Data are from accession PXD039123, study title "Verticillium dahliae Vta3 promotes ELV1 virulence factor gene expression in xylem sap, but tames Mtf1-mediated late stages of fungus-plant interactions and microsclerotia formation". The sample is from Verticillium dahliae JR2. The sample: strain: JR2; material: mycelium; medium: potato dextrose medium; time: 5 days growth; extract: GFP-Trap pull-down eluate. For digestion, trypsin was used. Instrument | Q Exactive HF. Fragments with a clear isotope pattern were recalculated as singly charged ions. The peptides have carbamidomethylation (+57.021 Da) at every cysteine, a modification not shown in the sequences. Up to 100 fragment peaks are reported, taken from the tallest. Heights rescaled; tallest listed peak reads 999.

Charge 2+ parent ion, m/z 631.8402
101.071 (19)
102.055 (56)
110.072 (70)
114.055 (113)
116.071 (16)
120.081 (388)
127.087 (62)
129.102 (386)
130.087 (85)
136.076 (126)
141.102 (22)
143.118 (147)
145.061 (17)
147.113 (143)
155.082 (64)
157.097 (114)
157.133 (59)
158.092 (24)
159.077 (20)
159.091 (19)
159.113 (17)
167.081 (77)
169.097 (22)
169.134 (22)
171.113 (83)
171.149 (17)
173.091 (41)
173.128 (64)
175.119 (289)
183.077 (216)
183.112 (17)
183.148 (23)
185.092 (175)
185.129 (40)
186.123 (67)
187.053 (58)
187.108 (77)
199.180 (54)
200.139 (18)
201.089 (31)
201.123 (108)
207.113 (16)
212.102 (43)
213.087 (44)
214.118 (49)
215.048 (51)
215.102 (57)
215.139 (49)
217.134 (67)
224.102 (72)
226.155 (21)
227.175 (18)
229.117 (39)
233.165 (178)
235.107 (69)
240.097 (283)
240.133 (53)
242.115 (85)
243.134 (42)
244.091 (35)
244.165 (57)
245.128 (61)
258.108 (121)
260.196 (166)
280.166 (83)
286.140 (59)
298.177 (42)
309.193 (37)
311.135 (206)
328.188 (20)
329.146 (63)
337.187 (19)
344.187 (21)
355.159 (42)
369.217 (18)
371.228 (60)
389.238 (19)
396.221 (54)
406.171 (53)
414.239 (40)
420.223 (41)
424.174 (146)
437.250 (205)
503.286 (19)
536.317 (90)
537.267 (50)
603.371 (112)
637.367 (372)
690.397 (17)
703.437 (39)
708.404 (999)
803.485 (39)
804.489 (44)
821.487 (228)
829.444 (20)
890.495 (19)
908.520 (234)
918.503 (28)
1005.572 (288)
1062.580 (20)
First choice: (ac)-ASGPSIATVYVR [very high, 99%]
Formula: C56H91N15O18
Matched intensity: 56%
Bond coverage: 10 of 11
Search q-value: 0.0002
Protein match: RRM domain-containing protein (BJF96_g8595, A0A2J8BTM1)
Position in protein: 2-13
Neutral mass: 1261.666 Da
Residues whose order the peaks leave open: Y10-V11
Peaks accounted for: y6 (708.404), y5 (637.367), y1 (175.119), y9 (1005.572), b3-H2O (240.097), y8 (908.520), y7 (821.487), b2-H2O (183.077), y3 (437.250), internal-PS (185.092), immonium Y (136.076), b3 (258.108), internal-PS-CO (157.097), b1 (114.055), internal-SI (201.123), y4 (536.317), internal-SGP (242.115), internal-PSI-H2O (280.166), internal-PS-H2O (167.081), internal-SGP-H2O (224.102), internal-SI-CO (173.128), internal-GP (155.082), internal-SGPS (329.146), internal-GP-CO (127.087), internal-IA-CO (157.133), b6-H2O (537.267), internal-PSI (298.177), b4 (355.159), a2 (173.091), y3-NH3 (420.223), internal-IA (185.129), y7-H2O (803.485), b2 (201.089), y1-NH3 (158.092), y9 2+ (503.286), y6-H2O (690.397), internal-SG (145.061), internal-SI-H2O (183.112)